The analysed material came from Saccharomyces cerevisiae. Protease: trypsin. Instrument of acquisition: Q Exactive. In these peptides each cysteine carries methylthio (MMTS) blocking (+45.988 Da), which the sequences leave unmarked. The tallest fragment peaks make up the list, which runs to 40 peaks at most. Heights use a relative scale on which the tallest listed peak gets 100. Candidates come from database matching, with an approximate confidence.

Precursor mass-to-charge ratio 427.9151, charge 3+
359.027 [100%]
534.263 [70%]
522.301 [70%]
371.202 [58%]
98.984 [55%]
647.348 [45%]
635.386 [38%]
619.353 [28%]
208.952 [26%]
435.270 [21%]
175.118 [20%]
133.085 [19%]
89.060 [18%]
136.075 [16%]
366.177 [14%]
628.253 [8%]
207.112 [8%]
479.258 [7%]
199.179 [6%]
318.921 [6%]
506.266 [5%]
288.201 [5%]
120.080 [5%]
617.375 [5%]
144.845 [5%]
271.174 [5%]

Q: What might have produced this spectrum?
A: RVDYLLSFLR 99%

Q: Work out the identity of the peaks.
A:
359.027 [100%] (?)
534.263 [70%] (b4)
522.301 [70%] (y4)
371.202 [58%] (b3)
98.984 [55%] (?)
647.348 [45%] (b5)
635.386 [38%] (y5)
619.353 [28%] (a5)
208.952 [26%] (?)
435.270 [21%] (y3)
175.118 [20%] (y1)
133.085 [19%] (?)
89.060 [18%] (?)
136.075 [16%] (imm Y)
366.177 [14%] (?)
628.253 [8%] (?)
207.112 [8%] (?)
479.258 [7%] (?)
199.179 [6%] (?)
318.921 [6%] (?)
506.266 [5%] (a4)
288.201 [5%] (y2)
120.080 [5%] (b2-NH3++)
617.375 [5%] (y5-H2O)
144.845 [5%] (?)
271.174 [5%] (y2-NH3)

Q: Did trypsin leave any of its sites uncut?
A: 1, located after R1.

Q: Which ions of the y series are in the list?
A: y1, y2, y3, y4 and y5.